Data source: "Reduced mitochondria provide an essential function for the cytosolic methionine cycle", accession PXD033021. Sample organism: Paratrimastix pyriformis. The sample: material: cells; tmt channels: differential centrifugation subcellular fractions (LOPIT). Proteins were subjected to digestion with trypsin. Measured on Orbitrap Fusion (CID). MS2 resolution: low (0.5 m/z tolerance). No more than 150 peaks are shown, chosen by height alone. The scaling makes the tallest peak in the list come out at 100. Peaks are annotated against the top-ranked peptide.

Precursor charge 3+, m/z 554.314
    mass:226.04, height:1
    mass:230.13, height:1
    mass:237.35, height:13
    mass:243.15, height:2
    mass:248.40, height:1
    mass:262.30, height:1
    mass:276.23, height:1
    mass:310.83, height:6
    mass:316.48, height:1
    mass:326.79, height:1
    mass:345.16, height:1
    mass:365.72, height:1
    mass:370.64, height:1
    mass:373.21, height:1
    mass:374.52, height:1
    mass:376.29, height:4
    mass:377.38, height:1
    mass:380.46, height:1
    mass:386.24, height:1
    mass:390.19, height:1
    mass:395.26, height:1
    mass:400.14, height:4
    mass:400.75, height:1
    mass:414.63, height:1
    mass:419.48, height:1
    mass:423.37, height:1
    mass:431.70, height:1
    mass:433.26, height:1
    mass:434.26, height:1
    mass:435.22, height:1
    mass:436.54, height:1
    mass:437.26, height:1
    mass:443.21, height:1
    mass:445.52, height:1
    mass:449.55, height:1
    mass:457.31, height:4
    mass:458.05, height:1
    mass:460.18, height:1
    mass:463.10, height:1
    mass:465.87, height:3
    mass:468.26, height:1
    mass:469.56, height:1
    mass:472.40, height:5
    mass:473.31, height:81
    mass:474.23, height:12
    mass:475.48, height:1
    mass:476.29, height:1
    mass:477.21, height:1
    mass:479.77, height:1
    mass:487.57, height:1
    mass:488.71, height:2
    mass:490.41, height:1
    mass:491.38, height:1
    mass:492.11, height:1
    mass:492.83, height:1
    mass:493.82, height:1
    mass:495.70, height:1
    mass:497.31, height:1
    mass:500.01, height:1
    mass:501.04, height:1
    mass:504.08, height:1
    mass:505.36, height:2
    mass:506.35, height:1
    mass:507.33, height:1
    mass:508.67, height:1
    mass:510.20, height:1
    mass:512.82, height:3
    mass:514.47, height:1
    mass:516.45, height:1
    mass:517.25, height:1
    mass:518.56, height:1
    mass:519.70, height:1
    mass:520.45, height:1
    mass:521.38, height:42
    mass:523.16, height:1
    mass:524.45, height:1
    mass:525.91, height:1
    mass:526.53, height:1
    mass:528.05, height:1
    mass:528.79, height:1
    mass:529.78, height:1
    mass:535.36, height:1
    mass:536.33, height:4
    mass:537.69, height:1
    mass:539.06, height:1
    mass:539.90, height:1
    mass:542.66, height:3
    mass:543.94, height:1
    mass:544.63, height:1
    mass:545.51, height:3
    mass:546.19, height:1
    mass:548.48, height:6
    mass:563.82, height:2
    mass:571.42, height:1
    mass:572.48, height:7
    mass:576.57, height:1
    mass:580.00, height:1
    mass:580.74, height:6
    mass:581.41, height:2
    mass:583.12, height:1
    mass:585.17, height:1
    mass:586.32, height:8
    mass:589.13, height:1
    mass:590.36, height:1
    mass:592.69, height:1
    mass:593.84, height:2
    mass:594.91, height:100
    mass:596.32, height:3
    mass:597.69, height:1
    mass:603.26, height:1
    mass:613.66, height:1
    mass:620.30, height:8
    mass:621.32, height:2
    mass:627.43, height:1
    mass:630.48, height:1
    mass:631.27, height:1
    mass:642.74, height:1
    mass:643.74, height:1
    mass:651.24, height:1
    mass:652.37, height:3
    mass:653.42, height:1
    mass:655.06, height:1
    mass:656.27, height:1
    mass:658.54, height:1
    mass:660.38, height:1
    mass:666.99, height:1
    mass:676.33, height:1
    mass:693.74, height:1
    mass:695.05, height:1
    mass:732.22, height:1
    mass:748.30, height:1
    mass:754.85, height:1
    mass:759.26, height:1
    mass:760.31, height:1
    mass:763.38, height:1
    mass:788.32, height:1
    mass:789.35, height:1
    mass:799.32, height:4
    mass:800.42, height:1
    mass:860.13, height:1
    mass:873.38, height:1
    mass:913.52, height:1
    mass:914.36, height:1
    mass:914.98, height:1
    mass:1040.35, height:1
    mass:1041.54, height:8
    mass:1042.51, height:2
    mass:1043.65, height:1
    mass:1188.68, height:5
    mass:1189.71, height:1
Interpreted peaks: 376.29 (y1), 473.31 (y2), 237.35 (y2²⁺), 620.30 (y3), 310.83 (y3²⁺), 652.37 (b3), 799.32 (b4), 400.14 (b4²⁺), 457.31 (b5²⁺), 1041.54 (b6), 521.38 (b6²⁺), 1188.68 (b7), 594.91 (b7²⁺), 548.48 (precursor-H2O³⁺), 377.38 (y1 iso1), 474.23 (y2 iso1), 621.32 (y3 iso1), 653.42 (b3 iso1), 800.42 (b4 iso1), 1042.51 (b6 iso1), 1189.71 (b7 iso1)
Candidates:
1) [TMT6plex]-FQFFNQFPK[TMT6plex]	99%
Modified residues: a TMT 6/10/11-plex tag on the N-terminus and a TMT 6/10/11-plex tag on K9
Formula: C77[13C]8H119N15[15N]2O17
Matched intensity: 70%
Precursor neutral mass: 1659.920 Da
Stretches of unproven order: F1-F3